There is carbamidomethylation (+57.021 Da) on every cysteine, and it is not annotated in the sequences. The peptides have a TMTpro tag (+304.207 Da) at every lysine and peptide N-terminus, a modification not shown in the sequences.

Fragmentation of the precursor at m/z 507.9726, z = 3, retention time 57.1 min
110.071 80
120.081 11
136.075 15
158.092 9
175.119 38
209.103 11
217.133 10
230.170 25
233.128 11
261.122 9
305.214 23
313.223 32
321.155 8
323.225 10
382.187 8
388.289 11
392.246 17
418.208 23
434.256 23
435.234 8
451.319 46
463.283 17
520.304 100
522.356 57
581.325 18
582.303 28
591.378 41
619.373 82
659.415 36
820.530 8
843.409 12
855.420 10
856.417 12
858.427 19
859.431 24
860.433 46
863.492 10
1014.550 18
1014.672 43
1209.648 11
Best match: SAGVPFHAK (high)
PTMs: only the fixed ones | Precursor error: -0.0 ppm | Backbone bonds with an ion: 7 of 8 | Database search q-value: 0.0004 | Protein match: Negative elongation factor A (Nelfa, Q8BG30) | Protein positions: 192-200 | Residues whose order the peaks leave open: P5-F6
Matched peaks: {"y1": 451.32, "y2": 522.36, "y3": 659.42, "b1": 392.25, "b2": 463.28, "b3": 520.30, "b4": 619.37, "b6": 863.49, "a4": 591.38, "internal HA": 209.10, "internal PFH": 382.19, "Imm-H": 110.07, "Imm-F": 120.08, "whole tag": 305.21}

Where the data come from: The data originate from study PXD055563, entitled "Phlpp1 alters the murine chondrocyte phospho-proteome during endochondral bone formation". In terms of species, the sample is from Mus musculus. Sample details: material: chondrocytes; extract: total protein (unenriched); fraction: 01. The peptides come from proteins digested with trypsin. Run on Orbitrap Fusion Lumos.